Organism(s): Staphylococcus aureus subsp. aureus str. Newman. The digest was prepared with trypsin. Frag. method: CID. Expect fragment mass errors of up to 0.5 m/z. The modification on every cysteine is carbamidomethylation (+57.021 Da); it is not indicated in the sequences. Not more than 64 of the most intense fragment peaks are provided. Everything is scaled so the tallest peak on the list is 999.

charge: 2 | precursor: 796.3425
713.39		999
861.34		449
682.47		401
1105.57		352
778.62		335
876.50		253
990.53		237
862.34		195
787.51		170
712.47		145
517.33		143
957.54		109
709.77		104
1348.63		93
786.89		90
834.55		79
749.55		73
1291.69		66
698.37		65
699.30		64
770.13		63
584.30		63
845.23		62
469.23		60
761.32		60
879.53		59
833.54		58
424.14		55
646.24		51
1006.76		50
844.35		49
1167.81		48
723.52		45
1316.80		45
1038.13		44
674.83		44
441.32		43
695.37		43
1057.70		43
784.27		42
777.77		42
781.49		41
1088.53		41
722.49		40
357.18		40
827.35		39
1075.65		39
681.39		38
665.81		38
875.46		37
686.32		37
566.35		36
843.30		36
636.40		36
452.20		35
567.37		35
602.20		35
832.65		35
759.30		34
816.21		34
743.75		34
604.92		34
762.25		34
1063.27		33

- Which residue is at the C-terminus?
  Lysine, K.

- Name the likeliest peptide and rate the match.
  ENGWDNYPVCMAK[Label:13C(6)15N(2)] - 0.99

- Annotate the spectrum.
  - y4, 517.33
- y6, 713.39
- y7, 876.50
- y8, 990.53
- y9, 1105.57
- y10, 1291.69
- y11, 1348.63
- y11++, 674.83
- b5, 602.20
- b7, 879.53
- b9, 1075.65
- y6-H2O, 695.37
- y9-NH3, 1088.53
- b4-H2O, 469.23
- b5-H2O, 584.30
- b6-H2O, 698.37
- b7-H2O, 861.34
- precursor-H2O++, 787.51